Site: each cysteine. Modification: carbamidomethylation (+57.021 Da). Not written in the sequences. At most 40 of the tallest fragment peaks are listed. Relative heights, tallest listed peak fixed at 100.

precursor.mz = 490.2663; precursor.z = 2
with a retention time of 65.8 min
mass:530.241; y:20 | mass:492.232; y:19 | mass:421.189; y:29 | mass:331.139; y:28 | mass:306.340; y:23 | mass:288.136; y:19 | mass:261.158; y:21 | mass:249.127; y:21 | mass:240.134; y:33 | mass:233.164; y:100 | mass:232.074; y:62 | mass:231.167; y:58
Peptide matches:
* FLCAVGTVL - confident
Mods: only the fixed ones; Molecular formula: C45H74N10O12S; Calculated mass: 978.5208 Da; Backbone bonds with an ion: 4 of 8; Observed mass: 978.518 Da; Order not fixed by the main ion series: F1-L2, V5-T7, V8-L9
Fragment ions: {"y2": 231.167, "b2": 261.158, "b3": 421.189, "b4": 492.232, "a2": 233.164, "internal-CA": 232.074}

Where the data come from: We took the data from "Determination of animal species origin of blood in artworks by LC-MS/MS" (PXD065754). Protein digestion was performed with trypsin. MS/MS acquired on timsTOF HT.